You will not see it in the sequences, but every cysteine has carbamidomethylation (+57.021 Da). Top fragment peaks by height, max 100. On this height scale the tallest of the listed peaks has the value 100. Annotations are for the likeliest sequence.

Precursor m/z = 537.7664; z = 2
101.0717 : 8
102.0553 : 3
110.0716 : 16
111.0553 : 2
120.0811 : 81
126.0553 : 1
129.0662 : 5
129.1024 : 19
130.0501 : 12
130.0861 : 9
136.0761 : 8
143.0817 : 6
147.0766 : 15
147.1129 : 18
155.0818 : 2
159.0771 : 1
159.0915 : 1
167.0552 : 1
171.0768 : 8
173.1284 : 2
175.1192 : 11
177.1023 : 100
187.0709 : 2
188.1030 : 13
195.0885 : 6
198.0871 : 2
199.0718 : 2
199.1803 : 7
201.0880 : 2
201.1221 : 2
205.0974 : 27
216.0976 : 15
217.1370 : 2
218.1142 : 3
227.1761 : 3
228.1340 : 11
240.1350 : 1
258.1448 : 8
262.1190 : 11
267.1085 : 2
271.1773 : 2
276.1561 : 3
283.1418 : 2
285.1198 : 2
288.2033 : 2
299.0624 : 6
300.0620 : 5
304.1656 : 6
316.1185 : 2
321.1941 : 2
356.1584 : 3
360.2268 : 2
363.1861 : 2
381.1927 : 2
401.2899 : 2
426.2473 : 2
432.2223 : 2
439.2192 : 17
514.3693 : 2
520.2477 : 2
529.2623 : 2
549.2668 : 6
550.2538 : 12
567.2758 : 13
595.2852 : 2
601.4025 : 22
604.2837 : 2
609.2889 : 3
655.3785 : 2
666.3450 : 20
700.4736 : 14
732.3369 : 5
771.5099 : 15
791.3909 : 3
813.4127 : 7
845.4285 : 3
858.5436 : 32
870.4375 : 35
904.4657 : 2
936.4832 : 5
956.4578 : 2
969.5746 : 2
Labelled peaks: none
Sequences that fit: no reliable match
Neutral mass: 1073.518 Da

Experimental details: Proteins were digested with trypsin. The mass spectrometer used for acquisition was Q Exactive.